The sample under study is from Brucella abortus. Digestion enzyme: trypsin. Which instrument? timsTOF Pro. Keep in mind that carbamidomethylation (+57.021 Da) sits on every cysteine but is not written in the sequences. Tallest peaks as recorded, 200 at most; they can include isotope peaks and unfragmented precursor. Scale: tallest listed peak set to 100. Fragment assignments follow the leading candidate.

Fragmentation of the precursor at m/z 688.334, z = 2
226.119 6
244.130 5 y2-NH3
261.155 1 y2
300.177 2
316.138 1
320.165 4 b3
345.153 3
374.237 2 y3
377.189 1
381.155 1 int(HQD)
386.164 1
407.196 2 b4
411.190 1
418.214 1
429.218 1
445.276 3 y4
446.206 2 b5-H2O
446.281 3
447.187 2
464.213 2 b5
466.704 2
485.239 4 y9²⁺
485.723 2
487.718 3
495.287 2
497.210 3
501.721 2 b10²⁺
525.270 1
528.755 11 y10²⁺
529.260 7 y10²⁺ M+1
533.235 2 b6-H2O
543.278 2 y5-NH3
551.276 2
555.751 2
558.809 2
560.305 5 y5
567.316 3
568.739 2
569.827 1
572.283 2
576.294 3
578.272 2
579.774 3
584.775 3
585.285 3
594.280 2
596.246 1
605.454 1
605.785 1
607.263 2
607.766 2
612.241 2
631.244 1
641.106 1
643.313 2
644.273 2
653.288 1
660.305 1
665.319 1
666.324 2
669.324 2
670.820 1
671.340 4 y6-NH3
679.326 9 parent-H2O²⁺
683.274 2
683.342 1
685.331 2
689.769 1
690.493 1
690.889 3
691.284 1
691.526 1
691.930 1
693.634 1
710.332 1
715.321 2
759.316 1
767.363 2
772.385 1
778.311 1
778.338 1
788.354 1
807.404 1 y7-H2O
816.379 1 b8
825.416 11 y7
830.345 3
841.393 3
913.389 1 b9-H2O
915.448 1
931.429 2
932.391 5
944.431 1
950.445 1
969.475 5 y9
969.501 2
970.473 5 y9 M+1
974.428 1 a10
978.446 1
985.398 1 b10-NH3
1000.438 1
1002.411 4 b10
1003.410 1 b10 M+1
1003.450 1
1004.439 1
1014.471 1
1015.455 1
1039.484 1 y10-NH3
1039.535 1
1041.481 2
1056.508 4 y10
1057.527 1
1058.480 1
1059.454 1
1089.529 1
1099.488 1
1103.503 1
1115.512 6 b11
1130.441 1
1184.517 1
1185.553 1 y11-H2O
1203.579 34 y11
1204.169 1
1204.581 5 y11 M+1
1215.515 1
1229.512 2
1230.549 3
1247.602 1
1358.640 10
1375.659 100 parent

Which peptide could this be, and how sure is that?
TAFSGSHQDAINK (confident, 99%)

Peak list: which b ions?
b3, b4, b5, b8, b10 and b11.

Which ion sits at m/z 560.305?
What appears at m/z 560.305 is y5, namely the last 5 residues (DAINK), charge 1+.